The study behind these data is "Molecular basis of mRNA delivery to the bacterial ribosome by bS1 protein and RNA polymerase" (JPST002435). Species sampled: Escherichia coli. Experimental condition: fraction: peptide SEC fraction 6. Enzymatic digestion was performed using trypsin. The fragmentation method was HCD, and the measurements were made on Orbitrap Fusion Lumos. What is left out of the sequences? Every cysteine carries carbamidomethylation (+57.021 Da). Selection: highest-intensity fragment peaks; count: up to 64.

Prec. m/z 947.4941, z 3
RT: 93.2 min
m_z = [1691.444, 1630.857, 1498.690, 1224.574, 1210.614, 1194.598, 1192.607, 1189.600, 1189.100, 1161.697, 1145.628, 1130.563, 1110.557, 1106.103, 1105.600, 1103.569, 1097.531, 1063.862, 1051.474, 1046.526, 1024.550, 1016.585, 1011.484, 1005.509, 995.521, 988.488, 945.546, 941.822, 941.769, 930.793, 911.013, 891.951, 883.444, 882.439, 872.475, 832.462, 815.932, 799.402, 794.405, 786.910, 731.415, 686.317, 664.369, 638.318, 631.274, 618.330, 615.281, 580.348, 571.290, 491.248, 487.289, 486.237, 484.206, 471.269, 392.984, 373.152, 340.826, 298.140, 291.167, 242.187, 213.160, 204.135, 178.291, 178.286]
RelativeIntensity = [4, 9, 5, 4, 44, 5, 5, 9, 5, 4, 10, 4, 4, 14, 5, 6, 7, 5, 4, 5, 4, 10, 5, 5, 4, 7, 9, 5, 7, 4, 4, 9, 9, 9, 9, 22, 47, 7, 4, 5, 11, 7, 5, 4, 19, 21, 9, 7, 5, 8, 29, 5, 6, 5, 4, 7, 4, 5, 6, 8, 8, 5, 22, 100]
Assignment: GEPAEFPVNGVIPGW(+31.99)IEALTLMPVGSK
Confidence in the match: very low
Identified fragments: 291.167 is y3, 487.289 is y5, 618.330 is y6, 731.415 is y7, 832.462 is y8, 945.546 is y9, 1016.585 is y10, 1145.628 is y11, 1630.857 is y15, 815.932 is y15 2+, 872.475 is y16 2+, 1105.600 is y21 2+, 484.206 is b5, 631.274 is b6, 1097.531 is b11, 1210.614 is b12, 1192.607 is b12-H2O, 941.822 is precursor-NH3 3+, 213.160 is internal-VI, 298.140 is internal-EPA, 373.152 is internal-PGW(+31.99), 486.237 is internal-IPGW(+31.99), 580.348 is internal-PVNGVI, 615.281 is internal-PGW(+31.99)IE, 686.317 is internal-PGW(+31.99)IEA